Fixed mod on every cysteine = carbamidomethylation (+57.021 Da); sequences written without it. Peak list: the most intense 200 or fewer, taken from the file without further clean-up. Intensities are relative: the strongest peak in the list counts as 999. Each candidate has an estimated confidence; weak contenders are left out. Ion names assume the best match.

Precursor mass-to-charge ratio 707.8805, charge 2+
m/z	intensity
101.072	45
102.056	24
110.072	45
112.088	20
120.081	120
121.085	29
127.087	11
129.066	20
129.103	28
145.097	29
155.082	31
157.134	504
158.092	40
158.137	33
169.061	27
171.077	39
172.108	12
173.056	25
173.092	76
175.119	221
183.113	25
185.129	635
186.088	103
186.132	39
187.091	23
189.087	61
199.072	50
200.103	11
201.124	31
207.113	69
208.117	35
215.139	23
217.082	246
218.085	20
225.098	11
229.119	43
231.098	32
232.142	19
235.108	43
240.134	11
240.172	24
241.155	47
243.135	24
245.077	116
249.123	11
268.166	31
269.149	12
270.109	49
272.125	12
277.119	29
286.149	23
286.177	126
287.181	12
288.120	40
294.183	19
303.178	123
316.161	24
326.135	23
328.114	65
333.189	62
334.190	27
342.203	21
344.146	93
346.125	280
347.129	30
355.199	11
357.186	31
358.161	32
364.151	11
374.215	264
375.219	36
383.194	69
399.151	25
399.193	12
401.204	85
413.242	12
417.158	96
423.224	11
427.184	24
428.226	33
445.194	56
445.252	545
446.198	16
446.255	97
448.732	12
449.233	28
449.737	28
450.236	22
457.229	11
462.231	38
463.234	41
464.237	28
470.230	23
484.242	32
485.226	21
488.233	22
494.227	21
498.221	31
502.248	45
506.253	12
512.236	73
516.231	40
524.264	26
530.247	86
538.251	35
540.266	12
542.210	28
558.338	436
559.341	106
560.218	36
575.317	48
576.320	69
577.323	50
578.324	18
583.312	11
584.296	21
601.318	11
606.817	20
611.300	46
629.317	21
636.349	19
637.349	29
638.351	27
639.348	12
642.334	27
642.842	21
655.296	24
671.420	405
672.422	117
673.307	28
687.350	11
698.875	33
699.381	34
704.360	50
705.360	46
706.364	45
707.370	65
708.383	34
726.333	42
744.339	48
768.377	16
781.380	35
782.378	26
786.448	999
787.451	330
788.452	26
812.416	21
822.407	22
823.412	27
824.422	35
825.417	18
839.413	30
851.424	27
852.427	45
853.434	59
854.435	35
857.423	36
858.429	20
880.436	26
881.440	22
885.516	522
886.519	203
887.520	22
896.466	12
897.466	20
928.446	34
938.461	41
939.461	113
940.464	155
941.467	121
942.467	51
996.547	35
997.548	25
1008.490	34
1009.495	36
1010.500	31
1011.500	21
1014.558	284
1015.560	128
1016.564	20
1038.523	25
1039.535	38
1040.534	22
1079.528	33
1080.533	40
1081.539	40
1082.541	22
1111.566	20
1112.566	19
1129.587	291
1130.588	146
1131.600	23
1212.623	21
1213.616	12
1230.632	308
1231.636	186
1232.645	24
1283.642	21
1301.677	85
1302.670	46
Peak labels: 175.119 y1, 303.178 y2, 374.215 y3, 445.252 y4, 558.338 y5, 671.420 y6, 786.448 y7, 885.516 y8, 1014.558 y9, 1129.587 y10, 1230.632 y11, 1301.677 y12, 185.129 b2, 286.177 b3, 401.204 b4, 530.247 b5, 629.317 b6, 744.339 b7, 857.423 b8, 158.092 y1-NH3, 286.149 y2-NH3, 357.186 y3-NH3, 428.226 y4-NH3, 996.547 y9-H2O, 1111.566 y10-H2O, 1212.623 y11-H2O, 606.817 y11-H2O^2, 642.334 y12-H2O^2, 268.166 b3-H2O, 383.194 b4-H2O, 512.236 b5-H2O, 611.300 b6-H2O, 726.333 b7-H2O, 839.413 b8-H2O, 157.134 a2, 502.248 a5, 601.318 a6, 698.875 precursor-H2O^2, 145.097 internal-AT-CO, 155.082 internal-AT-H2O, 172.108 internal-AQ-CO, 173.092 internal-AT, 189.087 internal-TD-CO, 199.072 internal-TD-H2O, 200.103 internal-AQ, 201.124 internal-EV-CO, 217.082 internal-TD, 229.119 internal-EV, 245.077 internal-DE, 270.109 internal-ATD-H2O, 288.120 internal-ATD, 326.135 internal-DEV-H2O, 328.114 internal-TDE-H2O, 342.203 internal-DLL, 344.146 internal-DEV, 346.125 internal-TDE, 413.242 internal-DLLA, 445.194 internal-TDEV, 457.229 internal-EVDL, 101.072 immonium Q, 102.056 immonium E, 112.088 immonium R-NH3, 158.137 a2 iso1, 186.132 b2 iso1, 218.085 internal-TD iso1, 287.181 b3 iso1, 347.129 internal-TDE iso1, 375.219 y3 iso1, 446.198 internal-TDEV iso1, 446.255 y4 iso1, 559.341 y5 iso1, 642.842 y12-H2O^2 iso1, 672.422 y6 iso1, 699.381 precursor-H2O^2 iso1, 787.451 y7 iso1, 788.452 y7 iso2, 858.429 b8 iso1, 886.519 y8 iso1, 887.520 y8 iso2, 997.548 y9-H2O iso1, 1015.560 y9 iso1, 1016.564 y9 iso2, 1112.566 y10-H2O iso1, 1130.588 y10 iso1, 1131.600 y10 iso2, 1213.616 y11-H2O iso1, 1231.636 y11 iso1, 1232.645 y11 iso2, 1302.670 y12 iso1
Likeliest peptide: LATDEVDLLAAQR
Estimated probability: 0.99
Chemical formula: C60H103N17O22
Precursor error: +0.1 ppm
Explained intensity: 73%
From protein: L-ornithine N(alpha)-acyltransferase (Pden_4506, A1BAM6)
Order taken from the database: none

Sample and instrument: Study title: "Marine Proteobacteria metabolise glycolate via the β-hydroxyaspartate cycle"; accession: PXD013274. Sample from Paracoccus denitrificans PD1222. Recorded for this sample: strain: PD1222; material: cells; time: mid-exponential phase; extract: SDS lysate, tryptic peptides (SP3). The peptides come from proteins digested with trypsin. The measurements were made on Q Exactive.